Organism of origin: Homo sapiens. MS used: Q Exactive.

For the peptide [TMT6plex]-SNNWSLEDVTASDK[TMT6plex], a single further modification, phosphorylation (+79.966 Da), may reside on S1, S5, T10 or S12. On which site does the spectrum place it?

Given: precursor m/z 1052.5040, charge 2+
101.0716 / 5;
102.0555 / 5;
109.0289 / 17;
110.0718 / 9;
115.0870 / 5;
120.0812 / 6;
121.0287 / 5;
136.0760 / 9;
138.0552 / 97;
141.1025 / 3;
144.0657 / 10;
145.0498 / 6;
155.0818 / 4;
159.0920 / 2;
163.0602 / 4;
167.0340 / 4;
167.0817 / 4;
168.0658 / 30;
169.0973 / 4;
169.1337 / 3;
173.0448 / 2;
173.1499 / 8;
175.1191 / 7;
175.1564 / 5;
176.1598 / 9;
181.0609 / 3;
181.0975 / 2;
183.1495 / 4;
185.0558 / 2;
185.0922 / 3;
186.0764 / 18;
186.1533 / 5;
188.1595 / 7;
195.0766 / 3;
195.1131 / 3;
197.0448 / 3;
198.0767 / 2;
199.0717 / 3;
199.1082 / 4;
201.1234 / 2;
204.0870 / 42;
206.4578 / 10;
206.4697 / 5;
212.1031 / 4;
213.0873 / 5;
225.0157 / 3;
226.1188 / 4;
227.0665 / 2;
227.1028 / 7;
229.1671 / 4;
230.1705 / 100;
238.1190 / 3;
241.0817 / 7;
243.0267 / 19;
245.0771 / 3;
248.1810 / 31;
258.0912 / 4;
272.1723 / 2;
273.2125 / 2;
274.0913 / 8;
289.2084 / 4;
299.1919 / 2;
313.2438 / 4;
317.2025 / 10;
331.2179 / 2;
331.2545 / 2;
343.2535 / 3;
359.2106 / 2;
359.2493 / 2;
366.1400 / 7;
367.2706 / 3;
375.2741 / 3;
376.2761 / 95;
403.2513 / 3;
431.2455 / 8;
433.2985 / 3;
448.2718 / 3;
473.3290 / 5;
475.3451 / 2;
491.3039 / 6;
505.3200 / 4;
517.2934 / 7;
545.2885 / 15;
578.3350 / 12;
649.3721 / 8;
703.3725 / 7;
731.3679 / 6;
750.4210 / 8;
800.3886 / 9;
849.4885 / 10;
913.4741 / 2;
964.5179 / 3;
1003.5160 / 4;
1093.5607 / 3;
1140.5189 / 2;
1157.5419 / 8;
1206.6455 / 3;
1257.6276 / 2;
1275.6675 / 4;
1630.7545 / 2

[TMT6plex]-SNNWS[Phospho]LEDVTASDK[TMT6plex], with S5 as the site. The evidence from b1 at 317.2025, b2 at 431.2455 and b3 at 545.2885 fits S5 and not S1. S5, not T10, is consistent with y5 at 750.4210, y6 at 849.4885 and y7 at 964.5179. Fits S5, not S12: y3 at 578.3350, y4 at 649.3721 and y6 at 849.4885.

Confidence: confident
Peak annotations:
- immonium E, 102.0555
- immonium W, 159.0920
- cleaved tag, 230.1705
- a1, 289.2084
- b1, 317.2025
- y1-NH3, 359.2493
- y1, 376.2761
- a2, 403.2513
- b2, 431.2455
- y2, 491.3039
- a3, 517.2934
- b3, 545.2885
- y3, 578.3350
- y4, 649.3721
- a4, 703.3725
- b4, 731.3679
- y5, 750.4210
- b5-H3PO4, 800.3886
- y6, 849.4885
- b6-H3PO4, 913.4741
- y7, 964.5179
- parent-H3PO4^2, 1003.5160
- y8, 1093.5607
- b8-H3PO4, 1157.5419
- y9, 1206.6455
- y10-H3PO4, 1275.6675
- b13-H3PO4, 1630.7545